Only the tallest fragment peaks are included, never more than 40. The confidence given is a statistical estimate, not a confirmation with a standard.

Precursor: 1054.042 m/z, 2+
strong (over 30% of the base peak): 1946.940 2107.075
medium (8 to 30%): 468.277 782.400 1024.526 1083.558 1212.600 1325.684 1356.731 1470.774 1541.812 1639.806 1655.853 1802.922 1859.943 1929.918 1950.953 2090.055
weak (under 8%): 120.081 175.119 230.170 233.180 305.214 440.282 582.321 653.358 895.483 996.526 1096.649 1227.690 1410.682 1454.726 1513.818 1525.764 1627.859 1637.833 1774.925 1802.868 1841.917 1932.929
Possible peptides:
  (tmtpro)-YNAELESGNQFVLYR: 0.99
Modified residues: a TMTpro tag on the N-terminus
Formula: C89[13C]7H144N22[15N]2O29
Theoretical neutral mass: 2106.0707 Da
Matched intensity: 50%
Cleavages seen: 9 of 14
Annotated peaks: y1 (175.119); y8 (996.526); y9 (1083.558); y10 (1212.600); y11 (1325.684); y12 (1454.726); y13 (1525.764); y14 (1639.806); b1 (468.277); b2 (582.321); b3 (653.358); b4 (782.400); b5 (895.483); b6 (1024.526); b10 (1410.682); a1 (440.282); precursor (2107.075); imm F (120.081); intact tag (305.214)

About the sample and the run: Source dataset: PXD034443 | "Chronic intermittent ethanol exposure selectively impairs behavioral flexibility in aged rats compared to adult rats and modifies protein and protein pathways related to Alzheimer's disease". This one is from Rattus norvegicus. Conditions of this sample: material: hippocampus; time: aged (70 weeks old at start); tmt mix: ethanol gavage and water gavage rats; fraction: 23. Proteolysis: trypsin. Acquired on Q Exactive HF.